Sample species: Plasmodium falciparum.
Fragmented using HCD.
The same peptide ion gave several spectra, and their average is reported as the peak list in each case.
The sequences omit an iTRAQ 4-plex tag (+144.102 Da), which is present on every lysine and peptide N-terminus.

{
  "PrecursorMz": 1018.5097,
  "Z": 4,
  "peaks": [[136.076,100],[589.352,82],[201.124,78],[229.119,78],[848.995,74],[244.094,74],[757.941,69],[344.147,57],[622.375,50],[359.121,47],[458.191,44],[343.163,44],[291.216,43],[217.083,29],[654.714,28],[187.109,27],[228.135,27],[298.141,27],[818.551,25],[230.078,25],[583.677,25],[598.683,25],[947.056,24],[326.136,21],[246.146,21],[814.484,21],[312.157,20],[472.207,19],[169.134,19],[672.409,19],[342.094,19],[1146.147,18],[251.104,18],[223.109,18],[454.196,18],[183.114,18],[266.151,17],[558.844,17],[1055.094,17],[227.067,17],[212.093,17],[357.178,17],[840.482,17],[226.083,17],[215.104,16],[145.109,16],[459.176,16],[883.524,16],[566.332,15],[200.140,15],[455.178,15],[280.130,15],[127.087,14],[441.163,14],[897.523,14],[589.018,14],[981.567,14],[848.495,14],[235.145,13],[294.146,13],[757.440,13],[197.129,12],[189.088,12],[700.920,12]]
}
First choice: EKKPSNINGNIS(ph)PVSELSYVDQDVQDIDLDNL
Confidence: high
Formula: C164[13C]9H281N43[15N]3O64P
Monoisotopic mass: 4070.0098 Da
Explained intensity: 43%
Bonds covered: 7 of 31
Residues the ladder does not order: E1-K3, P4-N6, I7-N8, S12-D30, N31-L32
Peak identities: immonium Y (136.076), y2-NH3 (229.119), b12-H3PO4 2+ (848.995), b10 2+ (757.941), y3-NH3 (344.147), internal DQD (359.121), internal VDQD (458.191), y3-H2O (343.163), y2-H2O (228.135), b3 (818.551), b14-H3PO4 2+ (947.056), y2 (246.146), b11 2+ (814.484), internal QDID (472.207), b8 2+ (672.409), b6 2+ (558.844), b16-H3PO4 2+ (1055.094), internal QDI (357.178), whole tag (145.109), b13-H3PO4 2+ (897.523), b9 2+ (700.920)